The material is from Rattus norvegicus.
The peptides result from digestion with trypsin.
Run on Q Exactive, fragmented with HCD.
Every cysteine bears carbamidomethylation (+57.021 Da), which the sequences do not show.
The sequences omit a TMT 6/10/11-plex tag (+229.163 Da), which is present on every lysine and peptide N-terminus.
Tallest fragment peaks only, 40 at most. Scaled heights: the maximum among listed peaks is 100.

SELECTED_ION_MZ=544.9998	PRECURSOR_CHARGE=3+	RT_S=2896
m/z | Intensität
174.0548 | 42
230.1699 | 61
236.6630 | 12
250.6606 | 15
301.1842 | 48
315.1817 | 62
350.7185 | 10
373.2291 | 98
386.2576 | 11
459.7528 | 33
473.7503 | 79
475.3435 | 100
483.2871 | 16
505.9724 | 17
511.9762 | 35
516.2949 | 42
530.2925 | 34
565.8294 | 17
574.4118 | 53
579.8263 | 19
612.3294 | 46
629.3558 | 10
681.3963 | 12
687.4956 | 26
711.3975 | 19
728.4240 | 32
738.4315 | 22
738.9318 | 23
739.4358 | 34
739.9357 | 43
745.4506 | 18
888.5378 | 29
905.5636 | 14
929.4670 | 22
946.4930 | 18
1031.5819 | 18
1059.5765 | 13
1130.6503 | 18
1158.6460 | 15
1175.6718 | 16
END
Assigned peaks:
m/z 475.3435: y2 +KV
m/z 574.4118: y3 +V
m/z 687.4956: y4 +L
m/z 905.5636: y5 +W(+31.99)
m/z 250.6606: b2 2+ +RN
m/z 629.3558: b3 +E
m/z 315.1817: b3 2+
m/z 728.4240: b4 +V
m/z 946.4930: b5 +W(+31.99)
m/z 473.7503: b5 2+
m/z 1059.5765: b6 +L
m/z 530.2925: b6 2+
m/z 1158.6460: b7 +V
m/z 579.8263: b7 2+
m/z 888.5378: y5-NH3
m/z 483.2871: b2-NH3
m/z 612.3294: b3-NH3
m/z 711.3975: b4-NH3
m/z 929.4670: b5-NH3
m/z 1031.5819: a6
m/z 1130.6503: a7
m/z 230.1699: intact tag
Putative peptide: RNEVW(+31.99)LVKV, probability 0.90
Mods: dioxidation on W5 | Monoisotopic mass: 1631.9765 Da | Precursor error: +0.7 ppm | Backbone bonds with an ion: 6 of 8 | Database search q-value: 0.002 | Protein: Heme-binding protein 1 (Hebp1, A0A9K3Y6Z3) | Position in protein: 182-190 | Organism: Rattus norvegicus | Neutral mass: 1631.978 Da | Residues whose order the peaks leave open: R1-N2, K8-V9